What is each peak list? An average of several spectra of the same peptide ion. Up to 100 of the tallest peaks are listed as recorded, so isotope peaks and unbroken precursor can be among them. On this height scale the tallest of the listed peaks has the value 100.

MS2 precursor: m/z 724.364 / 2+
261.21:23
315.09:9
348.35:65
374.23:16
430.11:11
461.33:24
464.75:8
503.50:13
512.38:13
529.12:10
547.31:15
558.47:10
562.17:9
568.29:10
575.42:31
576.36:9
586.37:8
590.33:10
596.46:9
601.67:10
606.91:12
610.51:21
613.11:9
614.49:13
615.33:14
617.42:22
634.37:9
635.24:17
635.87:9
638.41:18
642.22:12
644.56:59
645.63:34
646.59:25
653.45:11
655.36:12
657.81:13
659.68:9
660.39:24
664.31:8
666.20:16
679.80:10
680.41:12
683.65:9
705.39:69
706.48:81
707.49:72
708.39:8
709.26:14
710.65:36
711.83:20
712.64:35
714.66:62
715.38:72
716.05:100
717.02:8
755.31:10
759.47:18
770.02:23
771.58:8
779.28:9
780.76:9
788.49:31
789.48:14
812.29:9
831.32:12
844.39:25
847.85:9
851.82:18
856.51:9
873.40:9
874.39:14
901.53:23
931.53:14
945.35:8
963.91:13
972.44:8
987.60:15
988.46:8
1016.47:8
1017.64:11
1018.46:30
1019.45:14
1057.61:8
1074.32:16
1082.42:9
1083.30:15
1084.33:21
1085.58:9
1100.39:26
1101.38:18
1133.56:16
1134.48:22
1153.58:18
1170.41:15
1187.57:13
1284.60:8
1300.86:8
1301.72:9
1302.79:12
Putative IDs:
1) VGM(ox)QDIVNNISNK (prob. 99%)
Molecular formula: C59H102N18O22S | Calculated monoisotopic mass: 1446.7137 Da | Explained intensity: 22% | Stretches of unproven order: V1-Q4
What each peak is:
- 261.21: y2
- 348.35: y3
- 461.33: y4
- 547.31: b5
- 575.42: y5
- 576.36: y5 iso1
- 660.39: b6
- 715.38: prec-H2O 2+
- 759.47: b7
- 788.49: y7
- 789.48: y7 iso1
- 873.40: b8
- 901.53: y8
- 987.60: b9
- 988.46: b9 iso1
- 1016.47: y9
- 1187.57: b11
- 1284.60: b12-NH3
- 1301.72: b12

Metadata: Species sampled: Plasmodium falciparum. Fragmented using CID. Expect fragment mass errors of up to 0.5 m/z.